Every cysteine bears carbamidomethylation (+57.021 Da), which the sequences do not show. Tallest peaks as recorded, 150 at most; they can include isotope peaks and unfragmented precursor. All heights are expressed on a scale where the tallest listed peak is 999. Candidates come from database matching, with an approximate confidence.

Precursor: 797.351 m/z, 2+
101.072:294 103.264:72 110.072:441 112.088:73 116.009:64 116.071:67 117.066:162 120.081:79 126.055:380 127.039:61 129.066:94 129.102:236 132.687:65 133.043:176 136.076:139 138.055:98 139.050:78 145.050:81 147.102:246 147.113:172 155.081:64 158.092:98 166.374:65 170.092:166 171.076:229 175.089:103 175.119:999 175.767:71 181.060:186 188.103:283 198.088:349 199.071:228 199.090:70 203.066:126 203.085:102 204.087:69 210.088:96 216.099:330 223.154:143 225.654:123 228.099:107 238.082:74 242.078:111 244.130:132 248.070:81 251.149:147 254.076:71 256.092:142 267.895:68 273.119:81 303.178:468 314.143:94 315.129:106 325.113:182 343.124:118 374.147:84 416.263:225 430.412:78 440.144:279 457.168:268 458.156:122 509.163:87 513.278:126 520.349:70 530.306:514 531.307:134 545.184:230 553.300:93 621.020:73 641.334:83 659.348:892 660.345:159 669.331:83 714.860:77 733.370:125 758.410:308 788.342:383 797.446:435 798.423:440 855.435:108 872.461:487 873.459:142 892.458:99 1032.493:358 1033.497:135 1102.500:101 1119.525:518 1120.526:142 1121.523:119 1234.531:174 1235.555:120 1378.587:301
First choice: QSGSDSCNVENLQR
ID confidence: 0.99
Modifications: only the fixed ones
Chemical formula: C60H100N22O27S
Cleavages seen: 11 of 13
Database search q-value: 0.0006
Residues the ladder does not order: Q1-S2, S4-D5
Fragment ions: 175.119 (y1); 303.178 (y2); 416.263 (y3); 530.306 (y4); 659.348 (y5); 758.410 (y6); 872.461 (y7); 1032.493 (y8); 1119.525 (y9); 216.099 (b2); 273.119 (b3); 158.092 (y1-NH3); 513.278 (y4-NH3); 641.334 (y5-H2O); 855.435 (y7-NH3); 1102.500 (y9-NH3); 198.088 (b2-H2O); 199.071 (b2-NH3); 256.092 (b3-NH3); 343.124 (b4-NH3); 457.168 (b5-H2O); 458.156 (b5-NH3); 545.184 (b6-NH3); 101.072 (a1); 188.103 (a2); 788.342 (precursor-H2O++); 203.066 (internal-SD); 248.070 (internal-SC); 374.147 (internal-CNV); 112.088 (immonium R-NH3); 133.043 (immonium C(cam)); 199.090 (b2-H2O 13C); 531.307 (y4 13C); 660.345 (y5 13C); 873.459 (y7 13C); 1033.497 (y8 13C); 1120.526 (y9 13C); 1121.523 (y9 13C2)

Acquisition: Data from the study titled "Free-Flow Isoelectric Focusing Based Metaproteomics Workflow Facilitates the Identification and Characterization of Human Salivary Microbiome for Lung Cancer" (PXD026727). Proteolysis: trypsin. Acquisition: HCD on Q Exactive Plus.